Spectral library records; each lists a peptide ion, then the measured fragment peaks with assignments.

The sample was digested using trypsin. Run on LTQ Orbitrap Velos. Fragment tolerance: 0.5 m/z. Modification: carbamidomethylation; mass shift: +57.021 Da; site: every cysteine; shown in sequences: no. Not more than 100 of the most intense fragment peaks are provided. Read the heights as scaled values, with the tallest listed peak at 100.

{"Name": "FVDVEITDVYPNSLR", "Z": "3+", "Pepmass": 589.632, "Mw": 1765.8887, "peakList": [[203.19, 10], [231.08, 16], [293.77, 39, "y5^2"], [330.30, 8], [357.31, 8, "y3-H2O"], [358.32, 8], [375.32, 97, "y3"], [376.29, 13, "y3 iso1"], [460.34, 10, "b8^2"], [461.40, 20], [462.36, 8], [479.41, 9], [480.39, 13], [482.48, 18, "y8^2"], [489.36, 13, "y4"], [495.89, 15], [505.22, 8], [509.94, 56, "b9^2"], [512.38, 9], [517.39, 8], [526.36, 18], [527.36, 8], [532.70, 14, "y9^2"], [533.41, 11], [535.41, 15], [536.52, 15], [544.50, 14], [545.46, 25], [546.38, 20], [551.47, 8], [552.44, 10], [553.48, 11], [554.38, 16], [555.41, 12], [556.53, 10], [557.41, 10], [560.52, 11], [561.53, 9], [562.62, 15], [563.55, 14], [567.71, 14], [568.45, 24], [569.40, 38], [570.50, 18], [571.47, 37], [572.48, 45], [573.52, 12], [574.46, 10], [575.56, 11], [577.00, 45], [577.99, 25], [579.21, 22], [580.12, 31], [581.06, 14], [586.39, 13, "y5"], [606.54, 13], [608.45, 11], [610.52, 20], [611.55, 10], [622.46, 32], [623.48, 12], [633.95, 15], [642.69, 9], [667.28, 9], [679.67, 11], [693.51, 9], [701.51, 10], [703.44, 22, "b6 or y12^2"], [704.39, 9], [710.62, 15], [711.64, 10], [715.49, 10], [716.54, 10], [717.69, 31], [718.58, 17], [727.17, 10], [745.66, 13], [749.41, 69, "y6"], [750.52, 27, "y6 iso1"], [751.54, 16], [752.57, 9], [753.68, 9], [755.61, 10], [758.64, 9], [759.73, 11], [760.71, 17], [761.66, 16], [762.55, 8], [767.25, 100], [768.13, 59], [769.13, 22], [776.67, 9], [781.56, 10], [782.54, 8], [804.47, 14, "b7"], [919.42, 39, "b8"], [920.50, 11, "b8 iso1"], [1018.49, 84, "b9"], [1019.51, 36, "b9 iso1"], [1181.63, 14, "b10"]]}
Confidence: confident, 99%

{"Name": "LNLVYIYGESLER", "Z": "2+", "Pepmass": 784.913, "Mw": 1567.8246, "peakList": [[288.17, 13], [341.21, 19, "b3"], [373.26, 23], [440.36, 20, "b4"], [457.33, 12], [472.35, 24], [475.34, 12], [490.34, 15], [504.34, 18, "y4"], [570.42, 11], [571.41, 13], [586.39, 14, "b5-NH3"], [588.42, 15], [603.41, 31, "b5"], [604.37, 11, "b5 iso1"], [628.45, 12], [633.46, 15, "y5"], [653.69, 29], [654.53, 15], [656.43, 25], [671.50, 11, "y11^2"], [685.53, 18], [690.41, 67, "y6"], [691.41, 15, "y6 iso1"], [699.48, 21, "b6-NH3"], [703.40, 15], [710.50, 11], [713.47, 15], [716.50, 28, "b6"], [724.59, 11], [725.55, 12], [726.52, 14], [733.66, 12], [739.55, 13], [740.45, 15], [741.52, 16], [742.54, 48], [743.57, 14], [747.67, 14], [748.67, 21], [749.55, 21], [750.42, 12], [751.56, 15], [752.66, 20], [753.69, 18], [755.52, 24], [756.58, 20], [757.64, 19], [758.56, 16], [760.48, 21], [761.64, 11], [762.59, 23], [763.47, 18], [765.39, 19], [766.00, 14], [766.60, 60], [767.52, 44], [768.61, 24], [769.60, 17], [770.65, 23], [771.82, 25], [772.70, 36], [774.79, 33], [775.67, 27], [813.52, 22], [814.64, 13], [826.48, 23], [827.45, 11], [853.47, 71, "y7"], [854.47, 22, "y7 iso1"], [862.50, 27, "b7-NH3"], [863.56, 11, "b7-NH3 iso1"], [864.51, 11], [865.54, 16], [879.48, 20, "b7"], [880.55, 17], [883.45, 11], [912.59, 21], [913.54, 14], [925.51, 11], [964.59, 11], [965.51, 11], [966.54, 57, "y8"], [967.59, 13, "y8 iso1"], [979.49, 40], [980.49, 25], [981.53, 13], [995.73, 11], [1054.59, 13], [1065.56, 13, "b9"], [1092.58, 31], [1093.59, 20], [1096.60, 28], [1097.66, 17], [1129.59, 100, "y9"], [1130.57, 27, "y9 iso1"], [1195.61, 19], [1228.63, 16, "y10"], [1306.63, 12], [1393.76, 11]]}
Confidence: confident, 99%

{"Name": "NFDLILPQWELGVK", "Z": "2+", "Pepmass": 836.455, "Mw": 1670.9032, "peakList": [[377.16, 7, "b3"], [416.55, 4], [417.31, 4], [473.29, 4], [490.21, 13, "b4"], [558.30, 3], [573.35, 5], [574.31, 3], [575.29, 6, "a5"], [586.30, 6, "b5-NH3"], [602.67, 4], [603.32, 27, "b5"], [636.40, 4], [671.37, 4], [686.22, 6], [687.28, 5], [688.35, 5, "a6"], [698.42, 3, "b6-H2O"], [699.36, 19, "b6-NH3"], [700.35, 3, "b6-NH3 iso1"], [714.52, 3], [716.38, 41, "b6"], [717.42, 4, "b6 iso1"], [725.51, 3], [729.41, 4], [731.54, 6], [753.68, 4], [754.58, 16], [755.47, 4], [757.43, 3], [758.51, 5], [760.32, 7], [761.37, 4], [762.59, 3], [763.70, 4], [764.64, 3], [771.47, 5], [772.41, 4], [773.32, 8], [786.48, 5], [791.70, 11], [792.43, 13], [793.26, 5], [797.53, 4], [799.52, 4], [800.51, 5], [801.52, 5], [802.62, 5], [804.74, 4], [808.58, 5], [809.52, 4], [812.60, 4], [813.51, 4], [814.47, 8], [815.33, 7], [816.53, 5], [817.53, 12], [818.54, 13], [819.59, 5], [820.64, 7], [821.65, 4], [822.62, 5], [823.74, 6], [824.55, 4], [825.48, 4], [826.57, 5], [881.59, 4], [899.42, 8], [943.43, 3], [945.58, 7], [946.59, 7], [947.60, 4], [951.67, 6], [955.58, 5], [956.49, 100, "y8"], [957.47, 10, "y8 iso1"], [973.31, 4], [1023.11, 9], [1046.61, 4], [1069.56, 67, "y9"], [1070.59, 7, "y9 iso1"], [1096.74, 4], [1107.66, 4], [1130.77, 11], [1131.61, 15], [1132.58, 5], [1140.02, 9], [1141.05, 4], [1146.68, 4], [1179.63, 3], [1182.61, 19, "y10"], [1187.24, 5], [1188.70, 3], [1196.26, 10], [1197.17, 17], [1198.15, 6], [1253.25, 8], [1254.16, 5], [1295.82, 4, "y11"], [1525.69, 5, "b13"]]}
Confidence: confident, 99%